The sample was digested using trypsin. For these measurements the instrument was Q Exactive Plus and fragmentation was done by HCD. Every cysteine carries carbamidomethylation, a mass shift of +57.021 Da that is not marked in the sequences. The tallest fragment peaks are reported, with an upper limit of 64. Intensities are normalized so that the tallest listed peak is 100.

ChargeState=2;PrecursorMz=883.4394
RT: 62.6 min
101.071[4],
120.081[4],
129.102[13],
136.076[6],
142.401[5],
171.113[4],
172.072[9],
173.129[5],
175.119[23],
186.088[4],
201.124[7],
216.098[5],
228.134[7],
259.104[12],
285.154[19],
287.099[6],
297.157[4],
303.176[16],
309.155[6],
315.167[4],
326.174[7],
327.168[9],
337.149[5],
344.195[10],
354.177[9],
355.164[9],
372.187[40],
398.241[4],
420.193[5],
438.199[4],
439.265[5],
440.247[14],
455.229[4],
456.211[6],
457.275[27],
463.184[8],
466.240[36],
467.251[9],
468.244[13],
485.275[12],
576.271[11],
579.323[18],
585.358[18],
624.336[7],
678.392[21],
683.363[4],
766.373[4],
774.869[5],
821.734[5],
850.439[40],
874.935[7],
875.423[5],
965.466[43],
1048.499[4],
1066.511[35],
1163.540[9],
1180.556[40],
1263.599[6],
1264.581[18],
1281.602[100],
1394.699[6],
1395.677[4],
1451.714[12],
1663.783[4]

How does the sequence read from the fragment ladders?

Precursor: m/z 883.4394; charge: 2+; neutral mass: 1764.864 Da.

Series: y; read from: C-terminus; start: water plus a proton (19.018):
y1 175.119: +156.101 = R
y2 303.176: +128.057 = Q
y3 466.240: +163.064 = Y
y4 579.323: +113.083 = L/I
y5 678.392: +99.069 = V
y7 850.439: +172.047 = a gap that could be D + G
y8 965.466: +115.027 = a mass that would fit D
y9 1066.511: +101.045 = T
y10 1180.556: +114.045 = N
y11 1281.602: +101.046 = T
y12 1394.699: +113.097 = L/I
y13 1451.714: +57.015 = G
From the last y ion to the intact peptide (MH+): 314.16 = a gap that could be K + W, or Q + W

b ions: N-terminus first, starting mass one proton (1.007):
b2 201.124: +200.117 = a gap that could be L/I + S, or T + V
b3 315.167: +114.043 = N
b4 372.187: +57.020 = G
b5 485.275: +113.088 = L/I

The steps fix [200.117 Da]NGLTNT[115.027 Da][172.047 Da]VLYQR, where a mass stands for residues that they leave open. L = Leu or Ile.

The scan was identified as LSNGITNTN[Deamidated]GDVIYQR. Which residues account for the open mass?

LS weighs 200.116, for the gap of 200.117.
N[Deamidated] weighs 115.027, for the gap of 115.027.
GD weighs 172.048, for the gap of 172.047.
The whole peptide comes to 1764.864 Da, against 1764.864 measured.

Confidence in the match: very high
Matched peaks: y11 1281.602, y8 965.466, y7 850.439, b4 372.187, y10 1180.556, y3 466.240, y9 1066.511, a5 457.275, y1 175.119, y5 678.392, internal-NGI 285.154, y4 579.323, y11-NH3 1264.581, y2 303.176, b5-NH3 468.244, internal-SNG 259.104, b5 485.275, y13 1451.714, a4 344.195, b4-NH3 355.164, y10-NH3 1163.540, b4-H2O 354.177, internal-NG 172.072, b2 201.124, Imm-Y 136.076, y12 1394.699, y11-H2O 1263.599, internal-TN 216.098, a2 173.129, y14-NH3²⁺ 774.869, b3-H2O 297.157, y9-H2O 1048.499, internal-GI 171.113, b3 315.167, Imm-Q 101.071